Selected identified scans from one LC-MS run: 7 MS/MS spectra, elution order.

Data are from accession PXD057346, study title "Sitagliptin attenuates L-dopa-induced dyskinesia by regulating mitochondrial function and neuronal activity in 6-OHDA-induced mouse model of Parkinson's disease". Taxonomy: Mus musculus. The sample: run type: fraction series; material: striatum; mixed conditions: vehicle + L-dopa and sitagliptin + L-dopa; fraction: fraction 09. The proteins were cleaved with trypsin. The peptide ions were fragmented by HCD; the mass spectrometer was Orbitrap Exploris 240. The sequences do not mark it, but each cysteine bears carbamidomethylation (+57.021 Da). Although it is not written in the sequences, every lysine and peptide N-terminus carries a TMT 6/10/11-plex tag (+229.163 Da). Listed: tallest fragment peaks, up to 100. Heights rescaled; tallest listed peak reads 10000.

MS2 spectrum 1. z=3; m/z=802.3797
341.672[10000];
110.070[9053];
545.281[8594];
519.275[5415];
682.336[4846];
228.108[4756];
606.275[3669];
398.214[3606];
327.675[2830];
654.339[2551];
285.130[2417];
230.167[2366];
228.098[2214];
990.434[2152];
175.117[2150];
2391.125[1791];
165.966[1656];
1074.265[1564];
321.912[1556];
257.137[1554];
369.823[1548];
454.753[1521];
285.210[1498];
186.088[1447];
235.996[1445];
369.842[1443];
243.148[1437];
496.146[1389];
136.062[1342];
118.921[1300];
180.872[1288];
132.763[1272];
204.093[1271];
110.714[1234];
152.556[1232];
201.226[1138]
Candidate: GSGNHLLELSNSM[+15.9949]VDSQESR (prob. 90%)
Explained peaks: imm H (110.07); y1+ (175.12); tag ion (230.17); b5++ (341.67); b6++ (398.21); b7++ (454.75); b8++ (519.28); b4+ (545.28); y5+ (606.28); a5+ (654.34); b5+ (682.34); y9-CH4SO+ (990.43)

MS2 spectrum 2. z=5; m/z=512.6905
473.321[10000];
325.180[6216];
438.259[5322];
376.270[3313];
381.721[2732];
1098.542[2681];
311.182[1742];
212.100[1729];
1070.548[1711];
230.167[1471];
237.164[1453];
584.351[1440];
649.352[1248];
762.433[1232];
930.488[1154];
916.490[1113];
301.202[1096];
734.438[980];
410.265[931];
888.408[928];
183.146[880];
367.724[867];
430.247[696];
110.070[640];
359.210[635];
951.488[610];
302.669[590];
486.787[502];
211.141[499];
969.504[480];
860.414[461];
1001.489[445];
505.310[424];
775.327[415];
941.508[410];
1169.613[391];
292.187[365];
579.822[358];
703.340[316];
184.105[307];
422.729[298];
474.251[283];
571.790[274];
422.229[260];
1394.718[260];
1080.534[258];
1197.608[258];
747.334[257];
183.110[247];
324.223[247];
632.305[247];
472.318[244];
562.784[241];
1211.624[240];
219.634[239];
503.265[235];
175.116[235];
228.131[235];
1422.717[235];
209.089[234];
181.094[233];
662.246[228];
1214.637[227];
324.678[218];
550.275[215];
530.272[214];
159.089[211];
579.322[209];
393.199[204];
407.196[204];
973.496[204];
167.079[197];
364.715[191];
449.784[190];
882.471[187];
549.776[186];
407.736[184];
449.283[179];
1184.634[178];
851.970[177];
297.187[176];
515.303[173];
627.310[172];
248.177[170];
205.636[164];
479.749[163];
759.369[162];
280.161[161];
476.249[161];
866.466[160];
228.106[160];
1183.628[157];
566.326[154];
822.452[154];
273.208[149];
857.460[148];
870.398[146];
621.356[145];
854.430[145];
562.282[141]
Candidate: AHPNLPILIRECSEVQPK (prob. 99%)
Explained peaks: imm H (110.07); int(LP-CO) (183.15); int(PN-CO) (184.11); int(LP) (211.14); int(PN) (212.10); b2++ (219.63); int(NL) (228.13); tag ion (230.17); y2++ (237.16); a1+ (273.21); b1+ (301.20); int(LPI) (324.22); b4++ (325.18); y1+ (376.27); b5++ (381.72); a2+ (410.27); b6++ (430.25); b2+ (438.26); y2+ (473.32); b7++ (486.79); y3-NH3+ (584.35); a4+ (621.36); b4+ (649.35); a5+ (734.44); b5+ (762.43); b12++ (822.45); b13-NH3++ (857.46); b14++ (930.49)

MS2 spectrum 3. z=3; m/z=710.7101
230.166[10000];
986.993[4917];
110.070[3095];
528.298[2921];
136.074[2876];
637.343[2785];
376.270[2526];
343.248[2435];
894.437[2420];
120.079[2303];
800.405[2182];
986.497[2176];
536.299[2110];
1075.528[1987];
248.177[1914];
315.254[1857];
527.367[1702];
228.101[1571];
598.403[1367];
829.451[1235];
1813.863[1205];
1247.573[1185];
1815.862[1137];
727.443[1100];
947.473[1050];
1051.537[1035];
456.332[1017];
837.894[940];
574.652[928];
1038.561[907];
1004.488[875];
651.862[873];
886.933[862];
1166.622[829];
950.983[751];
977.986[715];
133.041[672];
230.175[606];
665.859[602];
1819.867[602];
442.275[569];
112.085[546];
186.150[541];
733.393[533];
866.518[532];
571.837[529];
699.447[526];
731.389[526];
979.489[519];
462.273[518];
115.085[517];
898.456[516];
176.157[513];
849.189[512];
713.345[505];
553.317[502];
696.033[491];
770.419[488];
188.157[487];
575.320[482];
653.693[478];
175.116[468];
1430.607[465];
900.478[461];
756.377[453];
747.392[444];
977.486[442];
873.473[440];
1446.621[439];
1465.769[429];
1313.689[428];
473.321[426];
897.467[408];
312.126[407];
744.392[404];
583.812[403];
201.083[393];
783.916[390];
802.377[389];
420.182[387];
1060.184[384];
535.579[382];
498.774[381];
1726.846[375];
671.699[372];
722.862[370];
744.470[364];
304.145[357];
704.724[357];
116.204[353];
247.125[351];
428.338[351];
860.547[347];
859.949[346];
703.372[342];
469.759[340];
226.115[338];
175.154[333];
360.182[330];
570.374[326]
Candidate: ILAAERGDAGFYTCK (prob. 99%)
Explained peaks: imm R-NH3 (112.09); imm F (120.08); imm C(cam) (133.04); imm Y (136.07); int(AE) (201.08); tag ion (230.17); a1+ (315.25); b1+ (343.25); y1+ (376.27); a2+ (428.34); b6++ (442.28); b2+ (456.33); b7-NH3++ (462.27); b3+ (527.37); b8++ (528.30); y2+ (536.30); b10-NH3++ (583.81); b4+ (598.40); y3+ (637.34); b11++ (665.86); a5+ (699.45); b5+ (727.44); b12++ (747.39); y4+ (800.41); y12++ (802.38); y13++ (837.89); b6-NH3+ (866.52); y14++ (894.44); y5+ (947.47); y6+ (1004.49); b8-NH3+ (1038.56); y7+ (1075.53); b10-NH3+ (1166.62); y9+ (1247.57); b11-NH3+ (1313.69)

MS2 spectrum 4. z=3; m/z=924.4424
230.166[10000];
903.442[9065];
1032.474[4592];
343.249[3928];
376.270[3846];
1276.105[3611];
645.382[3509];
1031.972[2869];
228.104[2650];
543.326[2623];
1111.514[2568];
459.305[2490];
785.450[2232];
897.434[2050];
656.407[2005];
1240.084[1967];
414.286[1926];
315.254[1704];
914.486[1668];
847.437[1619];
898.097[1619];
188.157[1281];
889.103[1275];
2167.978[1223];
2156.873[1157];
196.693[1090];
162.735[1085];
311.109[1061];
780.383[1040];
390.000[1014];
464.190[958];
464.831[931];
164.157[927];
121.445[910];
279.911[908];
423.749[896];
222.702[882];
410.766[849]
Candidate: IAELEEERSQGSTSNSDWM[+15.9949]K (prob. 90%)
Explained peaks: tag ion (230.17); a1+ (315.25); b1+ (343.25); y1+ (376.27); b2+ (414.29); y2-CH4SO+ (459.31); b3+ (543.33); y3-CH4SO+ (645.38); b4+ (656.41); b5+ (785.45); y5-CH4SO+ (847.44); b6+ (914.49); b17++ (1031.97); b17++ 13C (1032.47)

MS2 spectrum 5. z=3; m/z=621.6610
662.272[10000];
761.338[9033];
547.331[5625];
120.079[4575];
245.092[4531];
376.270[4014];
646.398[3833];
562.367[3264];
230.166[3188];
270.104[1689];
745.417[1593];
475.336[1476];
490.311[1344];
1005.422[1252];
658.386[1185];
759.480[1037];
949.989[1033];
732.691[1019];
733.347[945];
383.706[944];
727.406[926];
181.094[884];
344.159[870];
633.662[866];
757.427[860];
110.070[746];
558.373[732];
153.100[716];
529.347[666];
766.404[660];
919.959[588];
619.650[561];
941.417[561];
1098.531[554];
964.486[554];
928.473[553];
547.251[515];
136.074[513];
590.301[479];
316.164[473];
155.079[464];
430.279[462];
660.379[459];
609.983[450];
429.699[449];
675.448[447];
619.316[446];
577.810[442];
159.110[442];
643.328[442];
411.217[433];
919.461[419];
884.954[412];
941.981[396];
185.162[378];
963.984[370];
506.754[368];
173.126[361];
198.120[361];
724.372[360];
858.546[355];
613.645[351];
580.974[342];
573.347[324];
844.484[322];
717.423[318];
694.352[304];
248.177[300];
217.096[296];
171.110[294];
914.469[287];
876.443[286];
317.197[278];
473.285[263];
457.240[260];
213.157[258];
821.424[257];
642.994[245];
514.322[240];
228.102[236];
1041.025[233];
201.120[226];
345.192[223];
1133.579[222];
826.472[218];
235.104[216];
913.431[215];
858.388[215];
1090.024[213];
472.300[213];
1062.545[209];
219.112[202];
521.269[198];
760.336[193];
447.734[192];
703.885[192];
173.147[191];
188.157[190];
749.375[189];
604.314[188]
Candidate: DSDDVPM[+15.9949]VLVGNK (prob. 99%)
Explained peaks: int(VL-CO) (185.16); int(VL) (213.16); int(PM[+15.9949]-CO) (217.10); tag ion (230.17); int(PM[+15.9949]) (245.09); a1+ (317.20); int(VPM[+15.9949]) (344.16); b1+ (345.19); y1+ (376.27); int(PM[+15.9949]VL) (457.24); y2-H2O+ (472.30); y2-NH3+ (473.29); y2+ (490.31); b3+ (547.25); y3+ (547.33); y4+ (646.40); b4+ (662.27); a5+ (733.35); y5+ (759.48); b5+ (761.34); b6+ (858.39); y6+ (858.55); b7+ (1005.42)

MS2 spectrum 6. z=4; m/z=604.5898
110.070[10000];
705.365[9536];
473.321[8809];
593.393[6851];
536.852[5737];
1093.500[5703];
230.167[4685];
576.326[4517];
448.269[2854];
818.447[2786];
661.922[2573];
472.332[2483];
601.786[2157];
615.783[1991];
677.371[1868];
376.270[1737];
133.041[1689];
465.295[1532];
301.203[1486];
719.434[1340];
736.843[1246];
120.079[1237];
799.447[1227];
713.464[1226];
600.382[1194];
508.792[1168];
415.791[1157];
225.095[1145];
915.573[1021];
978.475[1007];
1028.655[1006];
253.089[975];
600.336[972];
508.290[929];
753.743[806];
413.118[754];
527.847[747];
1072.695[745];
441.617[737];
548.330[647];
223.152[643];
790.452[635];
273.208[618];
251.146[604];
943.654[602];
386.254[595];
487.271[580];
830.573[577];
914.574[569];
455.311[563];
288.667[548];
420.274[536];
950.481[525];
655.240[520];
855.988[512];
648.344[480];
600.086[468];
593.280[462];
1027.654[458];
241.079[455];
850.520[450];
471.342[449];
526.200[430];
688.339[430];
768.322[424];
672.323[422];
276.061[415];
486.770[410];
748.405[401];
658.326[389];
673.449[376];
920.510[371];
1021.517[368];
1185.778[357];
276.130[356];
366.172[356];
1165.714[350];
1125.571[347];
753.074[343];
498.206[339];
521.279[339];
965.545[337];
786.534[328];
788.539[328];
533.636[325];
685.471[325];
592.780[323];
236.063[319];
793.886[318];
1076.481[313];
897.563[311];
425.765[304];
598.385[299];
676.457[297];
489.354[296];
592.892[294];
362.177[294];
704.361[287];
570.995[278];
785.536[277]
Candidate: AFQELCDHLELKPK (prob. 99%)
Explained peaks: imm H (110.07); imm F (120.08); imm C(cam) (133.04); int(HL-CO) (223.15); int(DH-CO) (225.10); tag ion (230.17); int(HL) (251.15); int(DH) (253.09); a1+ (273.21); int(CD) (276.06); int(FQ) (276.13); b1+ (301.20); int(DHL) (366.17); y1+ (376.27); int(CDH) (413.12); y3++ (415.79); a2+ (420.27); y7+++ (441.62); b2+ (448.27); y2-H2O+ (455.31); int(LK) (471.34); y4++ (472.33); y2+ (473.32); int(LCDH) (526.20); y5-H2O++ (527.85); y5++ (536.85); a3+ (548.33); y10+++ (571.00); b3+ (576.33); y6++ (593.39); p-H2O++++ (600.09); p-NH3++++ (600.34); int(ELK) (600.38); b8++ (615.78); b12+++ (648.34); y7++ (661.92); b9++ (672.32); a4+ (677.37); b4-NH3+ (688.34); b4+ (705.37); int(LELK) (713.46); y8++ (719.43); b10++ (736.84); a5+ (790.45); y9++ (799.45); b5+ (818.45); y3+ (830.57); y10++ (855.99); y11++ (920.51); y4+ (943.65); a6+ (950.48); b6+ (978.48); y5+ (1072.70); b7-NH3+ (1076.48); b7+ (1093.50); y6+ (1185.78)

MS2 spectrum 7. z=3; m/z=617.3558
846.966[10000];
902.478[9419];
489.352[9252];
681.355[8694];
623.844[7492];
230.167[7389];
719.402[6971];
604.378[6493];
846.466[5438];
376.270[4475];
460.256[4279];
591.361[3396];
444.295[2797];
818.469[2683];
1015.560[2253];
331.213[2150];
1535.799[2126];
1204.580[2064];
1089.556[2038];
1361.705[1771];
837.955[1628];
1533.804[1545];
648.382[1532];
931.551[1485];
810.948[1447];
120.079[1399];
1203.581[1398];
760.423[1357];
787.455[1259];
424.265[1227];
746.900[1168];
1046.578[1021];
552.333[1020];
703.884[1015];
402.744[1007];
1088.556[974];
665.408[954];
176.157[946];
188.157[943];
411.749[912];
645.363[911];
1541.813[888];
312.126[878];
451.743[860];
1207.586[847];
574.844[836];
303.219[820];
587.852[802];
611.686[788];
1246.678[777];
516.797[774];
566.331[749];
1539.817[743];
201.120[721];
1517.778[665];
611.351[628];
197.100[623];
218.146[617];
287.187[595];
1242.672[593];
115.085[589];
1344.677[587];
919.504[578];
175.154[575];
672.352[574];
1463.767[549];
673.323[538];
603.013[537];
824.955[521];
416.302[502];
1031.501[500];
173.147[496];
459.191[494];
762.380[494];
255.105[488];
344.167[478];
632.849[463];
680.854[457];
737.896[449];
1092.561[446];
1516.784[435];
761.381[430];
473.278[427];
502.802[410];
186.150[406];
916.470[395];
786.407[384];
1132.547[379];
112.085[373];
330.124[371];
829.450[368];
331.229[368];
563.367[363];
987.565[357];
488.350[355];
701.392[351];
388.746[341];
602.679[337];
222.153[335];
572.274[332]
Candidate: TLFGRDLVDDLK (prob. 99%)
Explained peaks: imm R-NH3 (112.09); imm F (120.08); tag ion (230.17); a1+ (303.22); int(VDD) (330.12); b1+ (331.21); y1+ (376.27); b5++ (402.74); a2+ (416.30); b2+ (444.30); b6-NH3++ (451.74); b6++ (460.26); y2+ (489.35); b7++ (516.80); a3+ (563.37); b8++ (566.33); b3+ (591.36); y3+ (604.38); p-H2O+++ (611.35); p-H2O+++ 13C (611.69); b9++ (623.84); b4+ (648.38); b10-H2O++ (672.35); b10++ (681.36); y4-H2O+ (701.39); y10++ (703.88); y4+ (719.40); b11++ (737.90); y11++ (760.42); b5-NH3+ (787.46); y5+ (818.47); b6-NH3+ (902.48); b6+ (919.50); y6+ (931.55); b7-NH3+ (1015.56); y7+ (1046.58); y9-NH3+ (1242.67); b9+ (1246.68); b10-NH3+ (1344.68); b10+ (1361.71)